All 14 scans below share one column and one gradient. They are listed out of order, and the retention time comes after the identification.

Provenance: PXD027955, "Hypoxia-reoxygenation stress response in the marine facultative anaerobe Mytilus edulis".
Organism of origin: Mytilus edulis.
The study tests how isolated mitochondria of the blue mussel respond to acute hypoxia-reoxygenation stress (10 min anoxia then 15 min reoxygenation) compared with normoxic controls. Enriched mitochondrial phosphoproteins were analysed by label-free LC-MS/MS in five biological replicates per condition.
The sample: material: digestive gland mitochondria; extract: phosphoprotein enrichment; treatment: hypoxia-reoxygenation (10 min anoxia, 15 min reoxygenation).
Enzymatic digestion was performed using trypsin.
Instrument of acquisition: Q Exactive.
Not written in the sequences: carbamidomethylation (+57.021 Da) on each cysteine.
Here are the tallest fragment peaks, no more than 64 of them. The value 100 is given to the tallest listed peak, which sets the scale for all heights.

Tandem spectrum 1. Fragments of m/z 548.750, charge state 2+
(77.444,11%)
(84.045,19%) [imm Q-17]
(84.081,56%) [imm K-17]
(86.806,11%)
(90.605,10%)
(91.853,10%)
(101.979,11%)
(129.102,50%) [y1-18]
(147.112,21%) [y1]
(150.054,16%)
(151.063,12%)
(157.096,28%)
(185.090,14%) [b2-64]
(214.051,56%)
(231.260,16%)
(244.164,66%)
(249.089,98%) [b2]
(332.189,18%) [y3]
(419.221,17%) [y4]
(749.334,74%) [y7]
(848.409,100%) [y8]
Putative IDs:
1) TM[Oxidation]VSDQSGQK | high, 99%
tR = 11.2 min

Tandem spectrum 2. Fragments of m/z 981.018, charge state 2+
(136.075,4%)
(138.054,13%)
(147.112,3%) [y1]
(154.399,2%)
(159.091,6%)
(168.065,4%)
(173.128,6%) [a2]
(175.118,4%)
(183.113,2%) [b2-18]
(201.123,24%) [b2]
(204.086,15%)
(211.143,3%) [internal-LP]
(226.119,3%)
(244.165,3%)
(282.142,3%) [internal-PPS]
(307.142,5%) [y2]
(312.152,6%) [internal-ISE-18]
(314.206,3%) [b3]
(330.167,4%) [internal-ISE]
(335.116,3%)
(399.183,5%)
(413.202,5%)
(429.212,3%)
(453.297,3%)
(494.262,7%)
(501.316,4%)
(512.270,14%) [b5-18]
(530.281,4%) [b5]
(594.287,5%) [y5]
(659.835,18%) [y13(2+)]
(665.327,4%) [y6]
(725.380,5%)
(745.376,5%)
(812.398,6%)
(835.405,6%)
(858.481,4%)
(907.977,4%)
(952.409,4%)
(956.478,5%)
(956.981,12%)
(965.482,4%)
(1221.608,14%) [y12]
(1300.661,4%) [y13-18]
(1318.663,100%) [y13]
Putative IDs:
1) TVISELPPSSTALASSICK | high, 99%
tR = 96.1 min

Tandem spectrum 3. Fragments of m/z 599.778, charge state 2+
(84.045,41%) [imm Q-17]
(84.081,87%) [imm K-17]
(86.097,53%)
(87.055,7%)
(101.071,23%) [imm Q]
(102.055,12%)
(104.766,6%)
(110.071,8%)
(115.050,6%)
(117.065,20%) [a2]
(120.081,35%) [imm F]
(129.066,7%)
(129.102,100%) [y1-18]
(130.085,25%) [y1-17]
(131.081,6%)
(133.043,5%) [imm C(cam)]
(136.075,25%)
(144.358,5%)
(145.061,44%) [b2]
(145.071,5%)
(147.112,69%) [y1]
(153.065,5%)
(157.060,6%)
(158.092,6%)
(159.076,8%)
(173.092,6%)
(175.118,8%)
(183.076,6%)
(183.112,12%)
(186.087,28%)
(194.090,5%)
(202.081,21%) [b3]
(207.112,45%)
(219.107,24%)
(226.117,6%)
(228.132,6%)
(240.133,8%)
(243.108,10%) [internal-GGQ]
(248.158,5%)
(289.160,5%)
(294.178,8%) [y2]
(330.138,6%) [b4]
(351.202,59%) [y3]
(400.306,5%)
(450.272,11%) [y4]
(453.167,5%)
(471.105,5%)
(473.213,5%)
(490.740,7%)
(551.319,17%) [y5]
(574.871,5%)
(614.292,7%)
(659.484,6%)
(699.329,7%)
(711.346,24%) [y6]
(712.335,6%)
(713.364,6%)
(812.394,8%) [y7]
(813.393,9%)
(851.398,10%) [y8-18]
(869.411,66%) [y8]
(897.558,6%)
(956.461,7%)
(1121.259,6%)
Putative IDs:
1) SGGQGTCTVGFK | high, 99%
tR = 32.0 min

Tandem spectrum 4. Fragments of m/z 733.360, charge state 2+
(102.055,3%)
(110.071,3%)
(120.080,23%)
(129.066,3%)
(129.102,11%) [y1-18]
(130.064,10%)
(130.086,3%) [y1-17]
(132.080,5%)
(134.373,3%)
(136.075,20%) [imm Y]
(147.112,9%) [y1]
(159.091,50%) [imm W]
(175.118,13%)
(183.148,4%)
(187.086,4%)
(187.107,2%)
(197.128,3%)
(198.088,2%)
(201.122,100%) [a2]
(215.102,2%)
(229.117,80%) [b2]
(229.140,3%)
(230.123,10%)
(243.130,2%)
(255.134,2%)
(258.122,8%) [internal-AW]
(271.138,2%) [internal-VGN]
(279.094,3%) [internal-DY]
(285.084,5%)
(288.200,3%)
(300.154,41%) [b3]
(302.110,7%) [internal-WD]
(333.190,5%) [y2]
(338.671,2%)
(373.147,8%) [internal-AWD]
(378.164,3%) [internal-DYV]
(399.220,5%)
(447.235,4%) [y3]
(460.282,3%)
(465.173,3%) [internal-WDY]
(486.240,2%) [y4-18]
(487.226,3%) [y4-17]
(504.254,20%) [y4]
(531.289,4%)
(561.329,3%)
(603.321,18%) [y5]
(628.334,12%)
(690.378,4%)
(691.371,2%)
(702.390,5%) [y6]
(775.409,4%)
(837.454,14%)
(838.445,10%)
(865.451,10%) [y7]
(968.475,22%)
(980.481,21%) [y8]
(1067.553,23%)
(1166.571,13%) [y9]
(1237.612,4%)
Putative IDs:
1) DLAWDYVVGNWK | high, 99%
tR = 140.1 min

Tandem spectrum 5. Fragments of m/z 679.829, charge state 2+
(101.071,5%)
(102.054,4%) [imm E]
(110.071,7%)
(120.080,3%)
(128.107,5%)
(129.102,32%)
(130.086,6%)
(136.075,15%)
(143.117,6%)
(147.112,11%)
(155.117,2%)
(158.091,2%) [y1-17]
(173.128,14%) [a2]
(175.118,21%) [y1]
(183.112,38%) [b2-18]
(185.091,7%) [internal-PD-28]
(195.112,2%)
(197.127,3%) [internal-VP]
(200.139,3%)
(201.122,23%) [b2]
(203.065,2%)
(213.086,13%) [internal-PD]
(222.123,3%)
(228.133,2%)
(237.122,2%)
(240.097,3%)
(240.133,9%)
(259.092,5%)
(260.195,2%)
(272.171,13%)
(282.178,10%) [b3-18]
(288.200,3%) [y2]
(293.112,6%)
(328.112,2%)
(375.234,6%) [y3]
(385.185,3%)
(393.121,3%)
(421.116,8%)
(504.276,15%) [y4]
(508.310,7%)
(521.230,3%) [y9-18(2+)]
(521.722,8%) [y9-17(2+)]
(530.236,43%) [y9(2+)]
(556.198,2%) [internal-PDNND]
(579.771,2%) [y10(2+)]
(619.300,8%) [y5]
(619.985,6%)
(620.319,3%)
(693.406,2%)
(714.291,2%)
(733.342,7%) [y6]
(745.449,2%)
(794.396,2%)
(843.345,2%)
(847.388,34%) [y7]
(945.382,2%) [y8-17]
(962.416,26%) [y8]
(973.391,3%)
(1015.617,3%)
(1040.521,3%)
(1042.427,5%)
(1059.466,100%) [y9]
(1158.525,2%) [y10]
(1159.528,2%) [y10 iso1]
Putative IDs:
1) VTVPDNNDESIR | high, 99%
tR = 48.8 min

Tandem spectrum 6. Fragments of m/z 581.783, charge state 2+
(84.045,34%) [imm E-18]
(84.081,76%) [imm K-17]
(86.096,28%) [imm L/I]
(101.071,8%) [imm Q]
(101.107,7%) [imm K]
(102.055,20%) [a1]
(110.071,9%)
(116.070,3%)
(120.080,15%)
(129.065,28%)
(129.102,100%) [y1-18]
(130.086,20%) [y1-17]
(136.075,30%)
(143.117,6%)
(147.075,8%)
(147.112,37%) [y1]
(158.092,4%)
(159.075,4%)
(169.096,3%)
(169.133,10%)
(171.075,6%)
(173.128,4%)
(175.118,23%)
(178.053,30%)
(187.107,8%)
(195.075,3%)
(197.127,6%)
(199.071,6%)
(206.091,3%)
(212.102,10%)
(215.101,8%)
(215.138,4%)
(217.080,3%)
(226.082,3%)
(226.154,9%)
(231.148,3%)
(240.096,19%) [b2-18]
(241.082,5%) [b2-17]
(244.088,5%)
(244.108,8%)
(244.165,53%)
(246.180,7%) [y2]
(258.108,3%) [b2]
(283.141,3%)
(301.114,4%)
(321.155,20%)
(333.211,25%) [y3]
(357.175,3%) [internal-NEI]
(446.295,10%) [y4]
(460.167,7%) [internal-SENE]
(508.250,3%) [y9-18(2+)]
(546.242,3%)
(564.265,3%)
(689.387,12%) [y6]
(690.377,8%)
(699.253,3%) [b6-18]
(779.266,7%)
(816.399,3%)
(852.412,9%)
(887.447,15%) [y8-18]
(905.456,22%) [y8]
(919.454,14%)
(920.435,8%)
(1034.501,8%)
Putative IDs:
1) EQSENEISVK | high, 98%
tR = 31.3 min

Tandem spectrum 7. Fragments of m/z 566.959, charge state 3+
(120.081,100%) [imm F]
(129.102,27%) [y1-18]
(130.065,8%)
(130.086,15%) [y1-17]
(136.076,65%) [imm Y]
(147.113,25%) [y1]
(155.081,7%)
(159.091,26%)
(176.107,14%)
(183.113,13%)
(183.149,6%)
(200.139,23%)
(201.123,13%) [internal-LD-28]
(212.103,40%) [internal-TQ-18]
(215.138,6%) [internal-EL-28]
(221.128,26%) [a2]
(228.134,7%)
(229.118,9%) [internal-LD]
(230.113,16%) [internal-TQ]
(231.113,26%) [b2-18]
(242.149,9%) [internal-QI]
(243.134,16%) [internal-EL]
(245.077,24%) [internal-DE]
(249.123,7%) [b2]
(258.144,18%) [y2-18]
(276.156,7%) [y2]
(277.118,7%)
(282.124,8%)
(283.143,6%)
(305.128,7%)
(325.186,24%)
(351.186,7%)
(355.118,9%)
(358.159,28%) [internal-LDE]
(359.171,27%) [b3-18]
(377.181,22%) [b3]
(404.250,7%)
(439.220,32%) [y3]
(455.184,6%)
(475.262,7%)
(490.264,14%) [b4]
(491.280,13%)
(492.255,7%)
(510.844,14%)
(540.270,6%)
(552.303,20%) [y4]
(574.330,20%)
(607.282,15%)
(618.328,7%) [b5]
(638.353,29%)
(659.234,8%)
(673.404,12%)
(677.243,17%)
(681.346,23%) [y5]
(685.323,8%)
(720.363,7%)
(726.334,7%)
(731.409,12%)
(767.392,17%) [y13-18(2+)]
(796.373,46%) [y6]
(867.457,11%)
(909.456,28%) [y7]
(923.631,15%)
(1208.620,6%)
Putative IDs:
1) FTQIQTALDELYEK | high, 99%
tR = 116.1 min

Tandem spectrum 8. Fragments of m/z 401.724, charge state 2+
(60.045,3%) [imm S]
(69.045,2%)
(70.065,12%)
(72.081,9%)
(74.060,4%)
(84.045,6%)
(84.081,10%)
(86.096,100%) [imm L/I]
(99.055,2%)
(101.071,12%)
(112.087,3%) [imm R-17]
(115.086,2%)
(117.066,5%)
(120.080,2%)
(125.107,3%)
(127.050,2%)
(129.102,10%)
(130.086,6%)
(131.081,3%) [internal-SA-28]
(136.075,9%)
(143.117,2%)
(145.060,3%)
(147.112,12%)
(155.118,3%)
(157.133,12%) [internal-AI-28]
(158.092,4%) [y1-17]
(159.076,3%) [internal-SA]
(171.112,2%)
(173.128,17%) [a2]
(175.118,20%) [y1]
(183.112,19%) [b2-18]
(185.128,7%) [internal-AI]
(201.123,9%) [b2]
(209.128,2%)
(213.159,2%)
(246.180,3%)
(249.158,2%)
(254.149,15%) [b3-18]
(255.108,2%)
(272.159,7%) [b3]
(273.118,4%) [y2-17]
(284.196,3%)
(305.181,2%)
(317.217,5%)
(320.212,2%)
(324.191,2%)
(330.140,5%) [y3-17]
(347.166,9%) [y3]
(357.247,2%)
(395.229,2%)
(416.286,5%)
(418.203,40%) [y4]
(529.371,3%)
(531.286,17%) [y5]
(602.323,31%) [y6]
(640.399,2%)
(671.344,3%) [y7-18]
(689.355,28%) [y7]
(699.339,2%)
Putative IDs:
1) LSAIAGDR | high, 99%
tR = 27.1 min

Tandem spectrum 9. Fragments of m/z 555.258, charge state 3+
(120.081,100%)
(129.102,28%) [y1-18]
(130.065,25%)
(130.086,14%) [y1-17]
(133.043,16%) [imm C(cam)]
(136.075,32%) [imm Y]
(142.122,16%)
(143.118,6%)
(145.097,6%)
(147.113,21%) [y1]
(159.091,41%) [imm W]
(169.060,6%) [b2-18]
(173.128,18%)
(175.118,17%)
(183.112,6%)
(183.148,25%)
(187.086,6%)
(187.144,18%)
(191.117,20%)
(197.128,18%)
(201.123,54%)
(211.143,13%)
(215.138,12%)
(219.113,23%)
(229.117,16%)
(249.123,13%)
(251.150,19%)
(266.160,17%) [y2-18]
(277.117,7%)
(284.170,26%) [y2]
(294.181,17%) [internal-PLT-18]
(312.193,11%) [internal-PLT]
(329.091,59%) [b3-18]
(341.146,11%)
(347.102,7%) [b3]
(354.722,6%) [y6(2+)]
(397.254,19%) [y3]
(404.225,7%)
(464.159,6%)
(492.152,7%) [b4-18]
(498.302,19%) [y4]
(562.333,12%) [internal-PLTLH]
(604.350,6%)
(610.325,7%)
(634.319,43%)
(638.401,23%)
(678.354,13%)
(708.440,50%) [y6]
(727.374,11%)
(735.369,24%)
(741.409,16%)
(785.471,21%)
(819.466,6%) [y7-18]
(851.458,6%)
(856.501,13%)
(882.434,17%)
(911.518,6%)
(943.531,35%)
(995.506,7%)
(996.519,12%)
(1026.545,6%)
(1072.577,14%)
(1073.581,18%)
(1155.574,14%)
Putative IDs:
1) EGCYMWEPLTLHK | high, 99%
tR = 96.6 min

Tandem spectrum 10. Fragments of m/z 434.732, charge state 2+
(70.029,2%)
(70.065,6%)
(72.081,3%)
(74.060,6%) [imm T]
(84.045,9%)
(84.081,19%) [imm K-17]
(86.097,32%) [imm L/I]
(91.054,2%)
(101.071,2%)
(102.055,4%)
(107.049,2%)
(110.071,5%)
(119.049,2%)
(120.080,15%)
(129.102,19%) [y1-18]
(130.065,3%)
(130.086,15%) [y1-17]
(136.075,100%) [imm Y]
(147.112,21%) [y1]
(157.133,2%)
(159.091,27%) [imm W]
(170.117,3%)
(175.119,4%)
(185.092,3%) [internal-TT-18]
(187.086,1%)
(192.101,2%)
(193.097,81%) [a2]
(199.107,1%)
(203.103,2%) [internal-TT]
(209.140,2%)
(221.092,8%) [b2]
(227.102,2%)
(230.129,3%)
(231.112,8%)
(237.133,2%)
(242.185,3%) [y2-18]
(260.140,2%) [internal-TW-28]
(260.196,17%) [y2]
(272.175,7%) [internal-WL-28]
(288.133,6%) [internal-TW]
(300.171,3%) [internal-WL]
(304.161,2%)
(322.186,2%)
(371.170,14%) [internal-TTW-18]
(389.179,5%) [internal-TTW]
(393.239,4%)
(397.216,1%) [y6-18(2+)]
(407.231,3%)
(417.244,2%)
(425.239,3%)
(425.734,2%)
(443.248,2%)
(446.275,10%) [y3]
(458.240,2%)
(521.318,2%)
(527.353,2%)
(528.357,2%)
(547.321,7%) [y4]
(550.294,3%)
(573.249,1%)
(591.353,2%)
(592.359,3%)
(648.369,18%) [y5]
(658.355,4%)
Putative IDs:
1) GYTTWLK | high, 98%
tR = 67.2 min

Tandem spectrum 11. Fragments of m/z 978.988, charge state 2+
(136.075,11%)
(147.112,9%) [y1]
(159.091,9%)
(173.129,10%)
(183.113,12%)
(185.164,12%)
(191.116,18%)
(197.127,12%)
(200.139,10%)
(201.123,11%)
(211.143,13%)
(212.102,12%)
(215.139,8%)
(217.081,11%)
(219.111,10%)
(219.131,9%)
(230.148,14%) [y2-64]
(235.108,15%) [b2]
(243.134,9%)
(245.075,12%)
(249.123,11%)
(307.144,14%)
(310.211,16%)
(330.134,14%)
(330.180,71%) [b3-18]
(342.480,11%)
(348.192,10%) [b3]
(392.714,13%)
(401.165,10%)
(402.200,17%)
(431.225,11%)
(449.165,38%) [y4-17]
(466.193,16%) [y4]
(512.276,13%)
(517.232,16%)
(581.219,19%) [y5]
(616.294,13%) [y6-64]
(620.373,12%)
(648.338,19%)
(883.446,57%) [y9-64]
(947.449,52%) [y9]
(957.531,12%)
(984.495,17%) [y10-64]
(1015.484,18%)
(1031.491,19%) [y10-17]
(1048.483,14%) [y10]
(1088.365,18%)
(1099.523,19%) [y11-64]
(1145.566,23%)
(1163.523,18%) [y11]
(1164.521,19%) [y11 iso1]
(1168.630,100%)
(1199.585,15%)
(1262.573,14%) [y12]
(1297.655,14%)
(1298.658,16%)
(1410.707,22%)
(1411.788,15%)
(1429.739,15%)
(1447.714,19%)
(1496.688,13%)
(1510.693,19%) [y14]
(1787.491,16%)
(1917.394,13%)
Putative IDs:
1) FSLVTFVDTPGLVDGDM[Oxidation]K | high, 99%
tR = 137.4 min

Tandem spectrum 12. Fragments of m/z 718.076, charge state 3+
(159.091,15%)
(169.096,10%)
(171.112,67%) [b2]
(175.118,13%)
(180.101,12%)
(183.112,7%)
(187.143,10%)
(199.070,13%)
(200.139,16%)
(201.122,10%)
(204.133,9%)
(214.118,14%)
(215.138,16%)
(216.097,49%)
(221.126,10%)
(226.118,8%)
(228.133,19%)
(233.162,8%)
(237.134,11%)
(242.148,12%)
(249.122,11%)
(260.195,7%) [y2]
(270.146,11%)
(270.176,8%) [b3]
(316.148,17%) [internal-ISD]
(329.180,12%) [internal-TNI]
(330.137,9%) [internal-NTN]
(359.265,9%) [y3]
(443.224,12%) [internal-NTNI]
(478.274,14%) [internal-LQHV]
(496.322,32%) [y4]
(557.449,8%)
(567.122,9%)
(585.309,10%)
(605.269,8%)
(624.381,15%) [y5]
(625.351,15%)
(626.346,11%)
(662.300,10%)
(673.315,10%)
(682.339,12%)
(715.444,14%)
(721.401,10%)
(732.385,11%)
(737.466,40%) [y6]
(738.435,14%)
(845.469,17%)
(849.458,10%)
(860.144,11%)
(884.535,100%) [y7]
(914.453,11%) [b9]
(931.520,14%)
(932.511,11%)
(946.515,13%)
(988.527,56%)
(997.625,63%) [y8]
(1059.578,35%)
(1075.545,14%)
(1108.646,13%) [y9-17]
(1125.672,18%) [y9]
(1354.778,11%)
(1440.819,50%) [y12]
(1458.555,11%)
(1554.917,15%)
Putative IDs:
1) VAVNTNISDLQIFLQHVIK | high, 99%
tR = 140.5 min

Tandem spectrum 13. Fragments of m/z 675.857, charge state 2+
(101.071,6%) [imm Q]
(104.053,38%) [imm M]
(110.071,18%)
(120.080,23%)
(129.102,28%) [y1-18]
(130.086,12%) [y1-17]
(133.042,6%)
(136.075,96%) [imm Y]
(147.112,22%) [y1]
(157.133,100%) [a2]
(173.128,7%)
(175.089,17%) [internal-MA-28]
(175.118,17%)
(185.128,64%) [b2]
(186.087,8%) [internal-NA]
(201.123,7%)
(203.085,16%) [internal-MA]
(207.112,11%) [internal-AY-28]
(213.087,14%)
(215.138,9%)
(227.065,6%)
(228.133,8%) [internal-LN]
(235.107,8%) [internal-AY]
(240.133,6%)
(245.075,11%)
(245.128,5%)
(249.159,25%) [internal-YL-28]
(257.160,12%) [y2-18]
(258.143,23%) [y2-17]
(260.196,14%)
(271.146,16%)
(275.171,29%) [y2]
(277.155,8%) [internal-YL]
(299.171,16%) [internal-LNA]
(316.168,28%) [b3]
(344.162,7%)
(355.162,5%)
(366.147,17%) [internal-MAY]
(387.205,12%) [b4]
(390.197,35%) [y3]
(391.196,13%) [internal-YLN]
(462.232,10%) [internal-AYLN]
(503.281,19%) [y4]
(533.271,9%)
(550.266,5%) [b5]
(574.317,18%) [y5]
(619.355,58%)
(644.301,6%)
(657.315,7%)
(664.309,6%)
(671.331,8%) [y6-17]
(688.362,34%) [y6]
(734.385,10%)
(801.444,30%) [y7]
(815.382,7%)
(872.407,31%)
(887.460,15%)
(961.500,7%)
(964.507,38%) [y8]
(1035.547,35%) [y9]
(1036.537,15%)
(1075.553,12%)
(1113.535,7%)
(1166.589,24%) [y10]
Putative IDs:
1) AIMAYLNAIDQK | high, 99%
tR = 98.2 min

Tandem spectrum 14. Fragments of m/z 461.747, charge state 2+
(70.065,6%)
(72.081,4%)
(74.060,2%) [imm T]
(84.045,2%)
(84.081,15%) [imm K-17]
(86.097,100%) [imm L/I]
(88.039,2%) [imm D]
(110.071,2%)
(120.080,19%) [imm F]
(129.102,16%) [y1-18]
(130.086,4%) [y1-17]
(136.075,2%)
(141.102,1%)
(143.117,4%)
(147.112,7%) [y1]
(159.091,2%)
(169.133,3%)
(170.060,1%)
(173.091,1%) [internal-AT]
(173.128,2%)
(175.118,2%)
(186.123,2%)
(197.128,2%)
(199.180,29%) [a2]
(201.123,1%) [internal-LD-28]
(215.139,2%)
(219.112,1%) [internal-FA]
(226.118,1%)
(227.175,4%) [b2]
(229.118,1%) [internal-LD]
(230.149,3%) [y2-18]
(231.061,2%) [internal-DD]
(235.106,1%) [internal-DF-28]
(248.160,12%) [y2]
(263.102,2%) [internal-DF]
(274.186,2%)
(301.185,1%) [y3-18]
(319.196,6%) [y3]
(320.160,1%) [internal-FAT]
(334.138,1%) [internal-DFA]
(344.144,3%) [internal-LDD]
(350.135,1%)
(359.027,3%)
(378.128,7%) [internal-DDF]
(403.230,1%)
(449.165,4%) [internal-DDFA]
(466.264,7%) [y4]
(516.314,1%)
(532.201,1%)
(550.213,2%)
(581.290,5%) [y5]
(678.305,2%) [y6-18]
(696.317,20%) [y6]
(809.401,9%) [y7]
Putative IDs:
1) LLDDFATK | high, 99%
tR = 75.1 min